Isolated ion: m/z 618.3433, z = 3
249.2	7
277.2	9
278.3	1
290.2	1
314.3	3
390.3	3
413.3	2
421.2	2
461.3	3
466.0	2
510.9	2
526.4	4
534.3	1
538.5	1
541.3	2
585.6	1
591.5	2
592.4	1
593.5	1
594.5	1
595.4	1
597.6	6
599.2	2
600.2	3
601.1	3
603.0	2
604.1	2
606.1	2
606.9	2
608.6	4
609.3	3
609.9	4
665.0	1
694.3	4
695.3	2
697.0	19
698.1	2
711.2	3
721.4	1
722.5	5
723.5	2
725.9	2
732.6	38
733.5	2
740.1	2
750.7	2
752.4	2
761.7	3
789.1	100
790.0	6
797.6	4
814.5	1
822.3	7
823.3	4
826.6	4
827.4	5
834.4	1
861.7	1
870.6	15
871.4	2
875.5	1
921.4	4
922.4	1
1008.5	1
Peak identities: y6 at 722.5, y13++ at 697.0, y14++ +A at 732.6, y15++ +I at 789.1, y16++ +Y at 870.6, b2 +IY at 277.2, b3 +I at 390.3, b4 +A at 461.3, b15++ at 797.6, b12-H2O++ at 606.1, a2 at 249.2, y6 isotope at 723.5
Best hit: IYIAGQEISGVPIHDLK
Confidence: low
Competing matches: IYIAGQEISGVPLHDLK, low
Observed mass: 1852.008 Da

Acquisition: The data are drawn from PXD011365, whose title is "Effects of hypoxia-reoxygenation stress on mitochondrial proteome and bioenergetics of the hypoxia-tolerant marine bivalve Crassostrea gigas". The analysed material came from Magallana gigas. enzyme=trypsin. The fragment scans are low resolution (about ±0.5 m/z).